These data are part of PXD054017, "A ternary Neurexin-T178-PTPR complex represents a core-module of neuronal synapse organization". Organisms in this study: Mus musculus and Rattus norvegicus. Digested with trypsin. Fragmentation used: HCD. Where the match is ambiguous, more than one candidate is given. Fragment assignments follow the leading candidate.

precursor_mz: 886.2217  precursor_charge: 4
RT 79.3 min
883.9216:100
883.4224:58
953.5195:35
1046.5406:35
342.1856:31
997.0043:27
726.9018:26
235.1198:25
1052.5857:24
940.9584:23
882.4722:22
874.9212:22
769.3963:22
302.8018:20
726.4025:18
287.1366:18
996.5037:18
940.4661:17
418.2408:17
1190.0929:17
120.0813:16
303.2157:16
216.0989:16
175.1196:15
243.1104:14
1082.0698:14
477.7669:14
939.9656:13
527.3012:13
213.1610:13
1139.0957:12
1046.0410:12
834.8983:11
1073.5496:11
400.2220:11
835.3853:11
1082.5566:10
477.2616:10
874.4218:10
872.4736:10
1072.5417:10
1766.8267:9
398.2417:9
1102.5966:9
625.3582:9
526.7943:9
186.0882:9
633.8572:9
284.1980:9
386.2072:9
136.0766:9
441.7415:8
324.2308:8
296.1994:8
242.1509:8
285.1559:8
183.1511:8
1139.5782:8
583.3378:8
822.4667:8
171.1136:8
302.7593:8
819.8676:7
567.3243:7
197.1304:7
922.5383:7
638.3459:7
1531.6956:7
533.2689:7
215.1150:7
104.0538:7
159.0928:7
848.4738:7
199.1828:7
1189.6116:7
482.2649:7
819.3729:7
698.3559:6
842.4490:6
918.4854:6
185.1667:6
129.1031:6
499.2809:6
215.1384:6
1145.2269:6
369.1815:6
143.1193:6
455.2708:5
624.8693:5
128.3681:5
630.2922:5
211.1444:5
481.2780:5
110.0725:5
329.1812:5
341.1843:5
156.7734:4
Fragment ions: 104.0538 [imm M], 110.0725 [imm H], 129.1031 [y(1)-H2O+], 159.0928 [imm W], 284.1980 [int(LAV)], 285.1559 [int(NAV)], 287.1366 [int(TNA)], 303.2157 [y(2)+], 324.2308 [int(PII)], 329.1812 [int(LTN)], 342.1856 [b(3)+], 386.2072 [int(TNAV)], 398.2417 [int(NAVI)], 400.2220 [int(LTNA)], 418.2408 [y(3)+], 455.2708 [b(4)+], 533.2689 [y(4)+], 583.3378 [b(5)+], 698.3559 [b(6)+], 769.3963 [b(7)+], 834.8983 [y(14)++], 874.4218 [y(15)-H2O++], 882.4722 [b(8)+], 883.4224 [y(15)++], 883.9216 [y(15)++ isotope], 939.9656 [y(16)++], 940.4661 [y(16)++ isotope], 953.5195 [b(9)+], 996.5037 [y(17)++], 997.0043 [y(17)++ isotope], 1046.0410 [y(18)++], 1052.5857 [b(10)+], 1072.5417 [y(9)+], 1073.5496 [y(9)+ isotope]
What it could be: {"MPIIQDALAVLTNAVIIPHSGWENSPLQDDRK": "fairly high"}
Mods: none; Calculated monoisotopic mass: 3540.8399 Da; Mass error: +5.0 ppm; Share of listed intensity explained: 47%; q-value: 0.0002; Neutral mass: 3540.858 Da; Order not shown by the fragments: M1-I3, L11-A14, H19-E23, N24-Q28, R31-K32